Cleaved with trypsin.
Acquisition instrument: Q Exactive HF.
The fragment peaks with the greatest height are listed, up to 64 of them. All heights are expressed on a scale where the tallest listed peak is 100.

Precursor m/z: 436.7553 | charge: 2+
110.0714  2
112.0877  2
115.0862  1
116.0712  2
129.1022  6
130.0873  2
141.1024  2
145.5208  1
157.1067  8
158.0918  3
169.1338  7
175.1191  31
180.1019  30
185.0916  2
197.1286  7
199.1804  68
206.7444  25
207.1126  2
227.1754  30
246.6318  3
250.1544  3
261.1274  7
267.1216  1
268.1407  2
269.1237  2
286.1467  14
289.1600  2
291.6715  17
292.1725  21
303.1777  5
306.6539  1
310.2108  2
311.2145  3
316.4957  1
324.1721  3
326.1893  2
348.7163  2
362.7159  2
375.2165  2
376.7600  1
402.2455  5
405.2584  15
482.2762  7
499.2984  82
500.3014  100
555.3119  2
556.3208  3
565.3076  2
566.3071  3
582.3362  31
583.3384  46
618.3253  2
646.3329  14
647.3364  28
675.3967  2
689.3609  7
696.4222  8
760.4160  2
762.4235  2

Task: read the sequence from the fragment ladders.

Precursor at m/z 436.7553 and 2+, hence neutral mass 871.496 Da.

y ladder from the C-terminus, baseline water + proton = 19.018:
y1 175.1191: +156.1013 = R
y2 303.1777: +128.0586 = Q
y3 402.2455: +99.0678 = V
y4 499.2984: +97.0529 = P
y5 646.3329: +147.0345 = M(+15.99)
From the final y ion to the full peptide (MH+): 226.17 = a mass that would fit L/I + L/I

From these steps alone: [226.17 Da]M(ox)PVQR.

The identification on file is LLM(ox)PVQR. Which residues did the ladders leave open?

The gap of 226.17 is LL, calculated 226.168.
Its calculated mass is 871.495 Da, and the precursor gives 871.496.

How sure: confident, 99%
Peaks accounted for: 175.1191 y1; 303.1777 y2; 402.2455 y3; 499.2984 y4; 250.1544 y4++; 646.3329 y5; 227.1754 b2; 157.1067 y1-H2O; 158.0918 y1-NH3; 482.2762 y4-NH3; 582.3362 y5-CH4SO; 310.2108 b3-CH4SO; 199.1804 a2; 112.0877 imm(R-NH3)